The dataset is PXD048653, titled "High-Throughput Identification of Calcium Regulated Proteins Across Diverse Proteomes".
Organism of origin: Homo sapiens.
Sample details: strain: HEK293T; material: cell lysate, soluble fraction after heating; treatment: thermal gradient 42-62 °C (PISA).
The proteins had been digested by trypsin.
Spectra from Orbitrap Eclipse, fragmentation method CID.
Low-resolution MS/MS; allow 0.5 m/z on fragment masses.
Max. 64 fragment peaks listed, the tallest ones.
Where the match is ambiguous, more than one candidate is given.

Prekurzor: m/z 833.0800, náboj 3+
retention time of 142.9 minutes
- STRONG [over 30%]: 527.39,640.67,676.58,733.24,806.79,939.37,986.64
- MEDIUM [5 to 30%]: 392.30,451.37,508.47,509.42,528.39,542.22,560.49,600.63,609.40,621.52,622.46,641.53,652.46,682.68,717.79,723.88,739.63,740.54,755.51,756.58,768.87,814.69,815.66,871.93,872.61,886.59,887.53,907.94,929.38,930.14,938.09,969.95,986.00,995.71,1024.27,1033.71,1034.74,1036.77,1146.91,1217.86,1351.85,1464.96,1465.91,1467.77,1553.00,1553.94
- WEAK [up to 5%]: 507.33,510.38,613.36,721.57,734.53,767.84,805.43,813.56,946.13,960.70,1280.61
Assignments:
| m/z | ion |
|---|---|
| 527.39 | y5 |
| 640.67 | y6 |
| 755.51 | y7 |
| 886.59 | y8 |
| 1033.71 | y9 |
| 1217.86 | y11 |
| 609.40 | y11^2 |
| 392.30 | b1 |
| 652.46 | b3 |
| 739.63 | b4 |
| 1036.77 | b7 |
| 1280.61 | b9 |
| 1351.85 | b10 |
| 676.58 | b10^2 |
| 1464.96 | b11 |
| 733.24 | b11^2 |
| 806.79 | b12^2 |
| 871.93 | b13^2 |
| 986.00 | b15^2 |
| 721.57 | b4-H2O |
| 528.39 | y5 isotope |
| 641.53 | y6 isotope |
| 740.54 | b4 isotope |
| 756.58 | y7 isotope |
| 887.53 | y8 isotope |
| 1465.91 | b11 isotope |
Candidates, best first:
* [TMTpro]-SPYSPAEEDALFMDLPTGPR (99%)
Modified residues: a TMTpro tag on the N-terminus | Elemental formula: C105[13C]7H170N24[15N]2O36S | Calculated monoisotopic mass: 2496.2167 Da | Mass error: +0.6 ppm | Intensity explained: 61% | Backbone bonds with an ion: 11 of 19 | From protein: Pleckstrin homology domain-containing family A member 7 (PLEKHA7, Q6IQ23) | Location: 363-382 | Measured neutral mass: 2496.218 Da | Stretches of unproven order: P2-Y3, P5-E7, E8-D9, P16-R20